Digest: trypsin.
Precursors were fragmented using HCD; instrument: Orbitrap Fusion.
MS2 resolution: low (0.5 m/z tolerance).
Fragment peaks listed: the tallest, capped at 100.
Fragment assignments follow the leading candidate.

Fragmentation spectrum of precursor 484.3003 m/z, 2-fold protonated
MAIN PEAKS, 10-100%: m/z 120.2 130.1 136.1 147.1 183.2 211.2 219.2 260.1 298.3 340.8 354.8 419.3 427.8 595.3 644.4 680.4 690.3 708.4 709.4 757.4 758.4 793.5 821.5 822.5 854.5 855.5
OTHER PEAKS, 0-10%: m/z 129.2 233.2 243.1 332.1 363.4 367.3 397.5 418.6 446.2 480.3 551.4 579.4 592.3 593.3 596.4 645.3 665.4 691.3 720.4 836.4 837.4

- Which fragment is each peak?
  y1 (147.1); y2 (260.1); y5 (644.4); y6 (757.4); y7 (854.5); y7^2+ (427.8); b2 (211.2); b4 (480.3); b5 (579.4); b6 (708.4); b6^2+ (354.8); b7 (821.5); y2-17 (243.1); y7-18 (836.4); y7-17 (837.4); b6-18 (690.3); a2 (183.2); a5 (551.4); a6 (680.4); a7 (793.5); y5 13C (645.3); b6 13C (709.4); y6 13C (758.4); b7 13C (822.5); y7 13C (855.5)

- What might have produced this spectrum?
  #1 LPIRVELQ, probability 0.99

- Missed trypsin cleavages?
  1, located after R4.